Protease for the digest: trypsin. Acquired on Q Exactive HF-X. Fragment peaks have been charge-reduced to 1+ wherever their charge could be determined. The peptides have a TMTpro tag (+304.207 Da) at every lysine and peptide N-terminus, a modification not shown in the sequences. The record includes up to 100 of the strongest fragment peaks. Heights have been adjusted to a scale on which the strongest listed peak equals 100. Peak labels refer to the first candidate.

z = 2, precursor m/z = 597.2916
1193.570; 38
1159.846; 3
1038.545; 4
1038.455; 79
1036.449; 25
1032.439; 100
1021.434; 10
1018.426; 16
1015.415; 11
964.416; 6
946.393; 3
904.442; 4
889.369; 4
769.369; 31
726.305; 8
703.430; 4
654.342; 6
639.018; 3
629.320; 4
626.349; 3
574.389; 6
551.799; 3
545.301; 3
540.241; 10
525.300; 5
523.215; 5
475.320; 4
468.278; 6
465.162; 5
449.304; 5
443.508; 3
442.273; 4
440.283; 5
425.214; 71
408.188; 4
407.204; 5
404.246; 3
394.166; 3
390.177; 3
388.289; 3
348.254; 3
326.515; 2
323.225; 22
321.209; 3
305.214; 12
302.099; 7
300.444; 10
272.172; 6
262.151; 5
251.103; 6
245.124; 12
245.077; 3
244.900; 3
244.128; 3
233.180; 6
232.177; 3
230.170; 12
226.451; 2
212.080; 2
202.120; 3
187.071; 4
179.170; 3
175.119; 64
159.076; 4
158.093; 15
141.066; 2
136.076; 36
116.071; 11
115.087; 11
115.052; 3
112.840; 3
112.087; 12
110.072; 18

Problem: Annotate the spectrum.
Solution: y1 at 175.12, y2 at 262.15, y3 at 425.21, y4 at 540.24, y6 at 726.31, b1 at 468.28, b2 at 525.30, b3 at 654.34, b4 at 769.37, y1-NH3 at 158.09, y2-NH3 at 245.12, y3-H2O at 407.20, y3-NH3 at 408.19, y4-NH3 at 523.22, a1 at 440.28, a3 at 626.35, precursor at 1193.57, internal GED at 302.10, internal GEDY at 465.16, R-NH3 immonium at 112.09, Y immonium at 136.08, cleaved tag at 305.21

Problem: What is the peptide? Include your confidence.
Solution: YGEDYSR
Conf.: 99%
Not ruled out: none in contention

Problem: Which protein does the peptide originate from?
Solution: Epsin-3 (EPN3, Q9H201), residues 172 to 178.

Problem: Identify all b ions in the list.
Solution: b1, b2, b3 and b4.

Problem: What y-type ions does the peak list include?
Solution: y1, y2, y3, y4 and y6.